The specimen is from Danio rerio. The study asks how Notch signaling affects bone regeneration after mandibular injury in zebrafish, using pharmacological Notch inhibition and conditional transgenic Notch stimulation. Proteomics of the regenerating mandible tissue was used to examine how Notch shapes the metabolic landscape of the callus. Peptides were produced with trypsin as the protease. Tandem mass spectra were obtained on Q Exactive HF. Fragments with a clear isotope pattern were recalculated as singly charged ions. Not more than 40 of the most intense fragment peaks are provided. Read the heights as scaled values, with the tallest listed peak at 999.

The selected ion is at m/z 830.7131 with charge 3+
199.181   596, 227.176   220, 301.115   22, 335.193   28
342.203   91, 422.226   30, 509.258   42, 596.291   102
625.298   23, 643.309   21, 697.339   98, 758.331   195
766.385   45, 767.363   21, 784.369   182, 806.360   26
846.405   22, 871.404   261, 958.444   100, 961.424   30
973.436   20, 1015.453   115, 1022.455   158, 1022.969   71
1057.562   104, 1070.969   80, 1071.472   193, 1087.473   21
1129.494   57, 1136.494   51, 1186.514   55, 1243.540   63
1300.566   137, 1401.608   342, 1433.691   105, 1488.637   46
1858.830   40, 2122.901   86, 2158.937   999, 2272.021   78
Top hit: LLDGGASSMISTGGGGGGGSSSTSSSSTK
Probability correct: 99%
Modifications: none
Theoretical neutral mass: 2489.1188 Da
Organism: Danio rerio
Neutral mass: 2489.117 Da
Peak identities: 335.193 y3; 422.226 y4; 509.258 y5; 596.291 y6; 697.339 y7; 784.369 y8; 871.404 y9; 1015.453 y11; 1129.494 y13; 1186.514 y14; 1243.540 y15; 1300.566 y16; 227.176 b2; 342.203 b3; 199.181 a2; 301.115 int DGGA